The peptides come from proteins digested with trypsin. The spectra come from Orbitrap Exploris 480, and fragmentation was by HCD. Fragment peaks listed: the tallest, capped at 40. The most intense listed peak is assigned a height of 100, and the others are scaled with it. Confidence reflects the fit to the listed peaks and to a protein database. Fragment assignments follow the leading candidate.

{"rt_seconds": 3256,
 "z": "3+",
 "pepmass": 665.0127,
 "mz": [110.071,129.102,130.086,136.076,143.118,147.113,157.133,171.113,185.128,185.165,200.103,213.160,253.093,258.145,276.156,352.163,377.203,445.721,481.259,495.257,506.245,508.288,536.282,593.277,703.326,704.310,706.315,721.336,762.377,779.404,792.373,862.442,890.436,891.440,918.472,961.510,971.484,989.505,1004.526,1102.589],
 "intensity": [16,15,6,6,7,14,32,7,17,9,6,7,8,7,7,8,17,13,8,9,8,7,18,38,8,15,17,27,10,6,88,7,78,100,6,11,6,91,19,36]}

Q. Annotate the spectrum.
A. y1 at 147.11, y2 at 276.16, y3 at 377.20, y4 at 506.25, y5 at 593.28, y6 at 721.34, y7 at 792.37, y8 at 891.44, y9 at 1004.53, b2 at 185.13, b5 at 536.28, b7 at 762.38, b8 at 890.44, b8++ at 445.72, b9 at 989.51, b9++ at 495.26, b10 at 1102.59, y1-H2O at 129.10, y1-NH3 at 130.09, y2-H2O at 258.15, y6-H2O at 703.33, y6-NH3 at 704.31, y6-H2O++ at 352.16, a2 at 157.13, a5 at 508.29, a8 at 862.44, a9 at 961.51, int(VA-CO) at 143.12, int(VA) at 171.11, int(LV-CO) at 185.17, int(AQ) at 200.10, int(LV) at 213.16, int(DH) at 253.09, immonium H at 110.07

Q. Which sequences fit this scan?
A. ALVDHPEQVLVAQSETEK, probability 99%